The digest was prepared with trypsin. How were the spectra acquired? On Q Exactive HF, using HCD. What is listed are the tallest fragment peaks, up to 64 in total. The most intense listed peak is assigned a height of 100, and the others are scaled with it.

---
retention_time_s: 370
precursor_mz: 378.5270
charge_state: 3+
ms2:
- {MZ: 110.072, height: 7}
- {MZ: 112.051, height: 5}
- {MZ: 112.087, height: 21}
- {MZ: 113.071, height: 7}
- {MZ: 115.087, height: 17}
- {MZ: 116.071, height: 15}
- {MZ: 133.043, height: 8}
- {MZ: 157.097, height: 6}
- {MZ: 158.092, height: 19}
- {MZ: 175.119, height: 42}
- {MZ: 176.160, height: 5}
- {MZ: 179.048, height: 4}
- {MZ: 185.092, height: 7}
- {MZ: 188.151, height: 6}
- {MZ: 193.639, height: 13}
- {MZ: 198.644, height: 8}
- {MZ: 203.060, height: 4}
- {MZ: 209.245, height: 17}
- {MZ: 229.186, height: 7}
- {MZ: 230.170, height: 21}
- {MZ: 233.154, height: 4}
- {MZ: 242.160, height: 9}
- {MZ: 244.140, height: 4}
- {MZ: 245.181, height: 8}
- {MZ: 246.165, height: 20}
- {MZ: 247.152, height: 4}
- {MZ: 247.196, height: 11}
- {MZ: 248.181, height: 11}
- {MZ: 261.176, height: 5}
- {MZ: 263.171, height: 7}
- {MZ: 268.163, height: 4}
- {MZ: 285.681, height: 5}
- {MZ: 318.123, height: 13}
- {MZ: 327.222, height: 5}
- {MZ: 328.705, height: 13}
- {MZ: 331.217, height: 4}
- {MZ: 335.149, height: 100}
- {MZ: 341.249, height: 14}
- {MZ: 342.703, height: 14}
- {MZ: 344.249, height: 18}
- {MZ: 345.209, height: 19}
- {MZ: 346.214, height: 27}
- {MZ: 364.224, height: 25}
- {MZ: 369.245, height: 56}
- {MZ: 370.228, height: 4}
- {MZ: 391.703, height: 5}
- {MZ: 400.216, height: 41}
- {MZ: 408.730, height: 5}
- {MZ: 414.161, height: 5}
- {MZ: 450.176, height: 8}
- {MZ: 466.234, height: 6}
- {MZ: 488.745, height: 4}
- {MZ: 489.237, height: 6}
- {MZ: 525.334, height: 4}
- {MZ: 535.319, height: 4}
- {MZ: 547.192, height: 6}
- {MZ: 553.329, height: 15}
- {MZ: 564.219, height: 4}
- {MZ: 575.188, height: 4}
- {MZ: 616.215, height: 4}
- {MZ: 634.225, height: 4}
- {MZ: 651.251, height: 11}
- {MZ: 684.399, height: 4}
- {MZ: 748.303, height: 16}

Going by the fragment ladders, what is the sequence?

With a charge of 3+, the precursor at m/z 378.5270 amounts to 1132.559 Da as a neutral molecule.

y series | from C-terminus | start H2O + H+ (19.018):
y1 175.119: +156.101 = R
y2 335.149: +160.030 = C(+57.02)
y3 450.176: +115.027 = D
y4 564.219: +114.043 = N
y5 651.251: +87.032 = S
y6 748.303: +97.052 = P
MH+ exceeds the last y ion by 385.26, corresponding to R with the terminal +229.16

Assigned peptide (tmt)-RPSNDC(cam)R, theoretical mass 1132.561 Da.

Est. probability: 99%
Peak identities: y1 175.12, y2 335.15, y3 450.18, y4 564.22, y5 651.25, y6 748.30, b1(2+) 193.64, b3(2+) 285.68, b4 684.40, b4(2+) 342.70, b5(2+) 400.22, y1-NH3 158.09, y2-NH3 318.12, y4-NH3 547.19, y5-NH3 634.23, b3-NH3 553.33, b5-NH3(2+) 391.70, internal PS-CO 157.10, internal PS 185.09, internal PSND 414.16, imm. R-NH3 112.09, imm. C(cam) 133.04, tag ion 230.17